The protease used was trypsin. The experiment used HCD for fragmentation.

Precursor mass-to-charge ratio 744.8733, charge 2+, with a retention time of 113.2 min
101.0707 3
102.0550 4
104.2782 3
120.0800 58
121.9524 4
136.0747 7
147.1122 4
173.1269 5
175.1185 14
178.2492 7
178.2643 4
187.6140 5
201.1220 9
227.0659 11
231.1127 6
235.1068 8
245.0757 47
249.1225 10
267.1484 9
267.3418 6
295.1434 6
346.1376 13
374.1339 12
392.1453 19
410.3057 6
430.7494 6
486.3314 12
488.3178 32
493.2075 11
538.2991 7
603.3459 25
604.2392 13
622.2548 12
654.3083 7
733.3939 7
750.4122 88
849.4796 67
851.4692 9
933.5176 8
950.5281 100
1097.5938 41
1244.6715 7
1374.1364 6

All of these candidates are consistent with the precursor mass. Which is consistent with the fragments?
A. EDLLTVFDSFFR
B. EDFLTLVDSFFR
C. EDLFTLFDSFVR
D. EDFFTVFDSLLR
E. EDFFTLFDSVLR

Answer D: EDFFTVFDSLLR.

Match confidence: 99%
Assigned peaks: 175.12 -> y1+ | 488.32 -> y4+ | 603.35 -> y5+ | 750.41 -> y6+ | 849.48 -> y7+ | 950.53 -> y8+ | 1097.59 -> y9+ | 1244.67 -> y10+ | 245.08 -> b2+ | 392.15 -> b3+ | 227.07 -> b2-H2O+ | 374.13 -> b3-H2O+ | 622.25 -> b5-H2O+ | 102.06 -> a1+ | 173.13 -> TV-CO internal | 201.12 -> TV internal | 231.11 -> FT-H2O internal | 249.12 -> FT internal | 267.15 -> FF-CO internal | 295.14 -> FF internal | 120.08 -> imm(F)